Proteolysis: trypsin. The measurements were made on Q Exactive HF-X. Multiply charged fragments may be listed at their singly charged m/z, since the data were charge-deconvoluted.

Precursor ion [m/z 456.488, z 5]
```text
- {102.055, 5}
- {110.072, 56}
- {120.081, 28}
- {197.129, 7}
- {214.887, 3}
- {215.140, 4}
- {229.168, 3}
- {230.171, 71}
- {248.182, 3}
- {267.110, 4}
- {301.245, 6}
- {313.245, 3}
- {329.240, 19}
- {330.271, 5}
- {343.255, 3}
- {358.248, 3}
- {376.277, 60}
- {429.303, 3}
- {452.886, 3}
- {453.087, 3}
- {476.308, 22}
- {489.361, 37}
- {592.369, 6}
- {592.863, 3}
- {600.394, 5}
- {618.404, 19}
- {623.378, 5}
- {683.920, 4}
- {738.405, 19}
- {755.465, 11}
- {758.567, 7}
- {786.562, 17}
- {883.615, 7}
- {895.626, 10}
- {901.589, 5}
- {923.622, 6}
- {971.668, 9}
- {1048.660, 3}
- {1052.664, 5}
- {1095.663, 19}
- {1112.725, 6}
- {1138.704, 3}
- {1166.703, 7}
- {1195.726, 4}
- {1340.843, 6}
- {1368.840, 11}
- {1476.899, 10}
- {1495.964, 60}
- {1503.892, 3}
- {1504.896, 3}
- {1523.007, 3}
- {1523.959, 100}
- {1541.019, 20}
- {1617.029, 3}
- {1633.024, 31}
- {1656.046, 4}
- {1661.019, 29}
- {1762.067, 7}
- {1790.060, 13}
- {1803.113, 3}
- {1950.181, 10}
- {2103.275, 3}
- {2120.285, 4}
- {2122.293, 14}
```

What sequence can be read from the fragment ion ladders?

Neutral precursor mass: 2277.404 Da, from m/z 456.488 at charge 5+.

Series: y; read from: C-terminus; start: water plus a proton (19.018):
y1 376.277: +357.259 = K(+229.16)
y2 489.361: +113.084 = L/I
y3 618.404: +129.043 = E
y4 755.465: +137.061 = H
y5 1112.725: +357.260 = K(+229.16)
y7 1541.019: +428.294 = tentatively A + K(+229.16), order unknown
y8 1656.046: +115.027 = D
y9 1803.113: +147.067 = F
y10 1950.181: +147.068 = F
Last y -> MH+ (whole peptide): 328.23 = V with the terminal +229.16

b ions, from the N-terminus, starting at a proton (1.007):
b1 329.240: +328.233 = V with the terminal +229.16
b2 476.308: +147.068 = F
b3 623.378: +147.070 = F
b4 738.405: +115.027 = D
b5 1095.663: +357.258 = K(+229.16)
b6 1166.703: +71.040 = A
b7 1523.959: +357.256 = K(+229.16)
b8 1661.019: +137.060 = H
b9 1790.060: +129.041 = E
From the last b ion up to MH+ less water: 470.34 = tentatively K(+229.16) + L/I, order unknown

Matched to [+229.1629]-VFFDK[+229.1629]AK[+229.1629]HEIK[+229.1629], 2277.402 Da calc. These steps cannot tell L from I.

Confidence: very high
Fragment assignments:
- 376.277: y1
- 489.361: y2
- 618.404: y3
- 755.465: y4
- 1112.725: y5
- 1541.019: y7
- 1656.046: y8
- 1803.113: y9
- 1950.181: y10
- 329.240: b1
- 476.308: b2
- 623.378: b3
- 738.405: b4
- 1095.663: b5
- 1166.703: b6
- 1523.959: b7
- 1661.019: b8
- 1790.060: b9
- 600.394: y3-H2O
- 1523.007: y7-H2O
- 301.245: a1
- 1138.704: a6
- 1495.964: a7
- 1633.024: a8
- 1762.067: a9
- 452.886: prec-H2O^5
- 453.087: prec-NH3^5
- 267.110: HE internal
- 429.303: K[+229.1629]A internal
- 786.562: K[+229.1629]AK[+229.1629] internal
- 901.589: DK[+229.1629]AK[+229.1629] internal
- 923.622: K[+229.1629]AK[+229.1629]H internal
- 102.055: imm. E
- 110.072: imm. H
- 120.081: imm. F
- 230.171: cleaved tag